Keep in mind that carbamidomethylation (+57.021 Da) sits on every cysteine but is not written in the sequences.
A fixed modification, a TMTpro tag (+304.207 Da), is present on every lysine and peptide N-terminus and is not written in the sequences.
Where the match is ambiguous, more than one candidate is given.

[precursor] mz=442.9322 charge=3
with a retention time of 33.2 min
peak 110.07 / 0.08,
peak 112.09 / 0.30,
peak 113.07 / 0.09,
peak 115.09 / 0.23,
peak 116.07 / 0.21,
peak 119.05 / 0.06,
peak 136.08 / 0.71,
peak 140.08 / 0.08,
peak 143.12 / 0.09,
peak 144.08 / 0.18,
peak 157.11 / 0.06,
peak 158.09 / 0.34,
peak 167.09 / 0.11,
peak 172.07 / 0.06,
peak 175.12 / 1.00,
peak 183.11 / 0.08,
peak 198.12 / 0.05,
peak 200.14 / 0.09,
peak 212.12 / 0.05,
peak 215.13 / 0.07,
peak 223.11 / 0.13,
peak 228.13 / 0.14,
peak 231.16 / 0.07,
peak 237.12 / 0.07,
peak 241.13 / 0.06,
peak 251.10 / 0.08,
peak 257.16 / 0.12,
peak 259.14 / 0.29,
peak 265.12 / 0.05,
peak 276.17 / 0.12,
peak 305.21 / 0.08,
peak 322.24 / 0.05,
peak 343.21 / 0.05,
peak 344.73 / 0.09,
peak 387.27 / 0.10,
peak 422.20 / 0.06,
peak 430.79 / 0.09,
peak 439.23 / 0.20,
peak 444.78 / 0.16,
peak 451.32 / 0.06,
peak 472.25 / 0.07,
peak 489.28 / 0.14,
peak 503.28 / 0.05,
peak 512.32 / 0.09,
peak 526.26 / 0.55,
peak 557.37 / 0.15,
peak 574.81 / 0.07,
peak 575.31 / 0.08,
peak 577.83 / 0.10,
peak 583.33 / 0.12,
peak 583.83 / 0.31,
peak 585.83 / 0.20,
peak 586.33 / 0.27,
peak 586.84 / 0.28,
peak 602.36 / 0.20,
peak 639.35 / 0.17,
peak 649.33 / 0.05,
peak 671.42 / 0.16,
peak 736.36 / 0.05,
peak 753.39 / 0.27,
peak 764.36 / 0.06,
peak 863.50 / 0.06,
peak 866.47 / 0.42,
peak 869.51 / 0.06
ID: RLNISYTR
Confidence in the match: confident
Modified residues: only the fixed ones | Precursor mass error: +0.6 ppm | Matched intensity: 58% | Bonds covered: 7 of 7 | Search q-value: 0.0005 | Protein's organism: Homo sapiens | Measured neutral mass: 1325.775 Da
Fragment assignments: 175.12 y1 | 276.17 y2 | 439.23 y3 | 526.26 y4 | 639.35 y5 | 753.39 y6 | 866.47 y7 | 231.16 b1++ | 344.73 b3++ | 444.78 b5++ | 157.11 y1-H2O | 158.09 y1-NH3 | 259.14 y2-NH3 | 422.20 y3-NH3 | 736.36 y6-NH3 | 557.37 b2-NH3 | 671.42 b3-NH3 | 200.14 int. LN-CO | 223.11 int. SY-CO | 228.13 int. LN | 237.12 int. YT-CO | 251.10 int. SY | 265.12 int. YT | 112.09 imm. R-NH3 | 136.08 imm. Y | 305.21 tag ion

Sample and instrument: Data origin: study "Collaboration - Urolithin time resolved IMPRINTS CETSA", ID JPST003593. Species of origin: Homo sapiens. Sample conditions: strain: HEK293; material: cells; fraction: 18. Proteolysis was carried out with trypsin. Instrument used: Q Exactive. Fragmentation used: HCD.